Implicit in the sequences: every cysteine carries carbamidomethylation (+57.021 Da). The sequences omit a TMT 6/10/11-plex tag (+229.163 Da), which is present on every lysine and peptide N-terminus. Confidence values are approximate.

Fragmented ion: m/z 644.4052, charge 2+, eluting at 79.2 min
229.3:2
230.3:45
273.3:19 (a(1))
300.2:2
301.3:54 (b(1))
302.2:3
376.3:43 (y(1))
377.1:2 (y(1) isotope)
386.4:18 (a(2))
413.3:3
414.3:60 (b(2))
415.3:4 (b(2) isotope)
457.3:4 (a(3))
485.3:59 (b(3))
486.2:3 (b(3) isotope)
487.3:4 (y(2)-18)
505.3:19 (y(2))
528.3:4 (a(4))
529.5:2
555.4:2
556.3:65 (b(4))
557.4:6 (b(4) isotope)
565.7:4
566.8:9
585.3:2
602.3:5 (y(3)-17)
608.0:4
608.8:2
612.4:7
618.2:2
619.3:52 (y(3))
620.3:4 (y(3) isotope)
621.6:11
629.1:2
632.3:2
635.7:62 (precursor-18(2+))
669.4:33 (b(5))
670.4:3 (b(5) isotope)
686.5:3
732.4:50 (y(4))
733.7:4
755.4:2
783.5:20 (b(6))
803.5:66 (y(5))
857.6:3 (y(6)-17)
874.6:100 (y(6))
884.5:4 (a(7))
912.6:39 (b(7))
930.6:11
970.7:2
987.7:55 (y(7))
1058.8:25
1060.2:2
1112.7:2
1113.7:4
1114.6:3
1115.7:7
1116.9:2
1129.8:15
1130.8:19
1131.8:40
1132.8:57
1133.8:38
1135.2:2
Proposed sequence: AIAALNEK (0.99)
Calculated mass: 1286.7964 Da
Precursor error: -0.4 ppm
Intensity explained: 72%
Cleavages seen: 7 of 7
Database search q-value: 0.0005
Species: Paratrimastix pyriformis
Residues the ladder does not order: none

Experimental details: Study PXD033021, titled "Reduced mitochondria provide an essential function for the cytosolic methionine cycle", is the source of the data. Sample from Paratrimastix pyriformis. Conditions of this sample: material: cells; tmt channels: differential centrifugation subcellular fractions (LOPIT). The digesting enzyme was trypsin. The mass spectrometer used was Orbitrap Fusion, with CID as the fragmentation method. Fragments were measured at unit resolution, so match them within 0.5 m/z.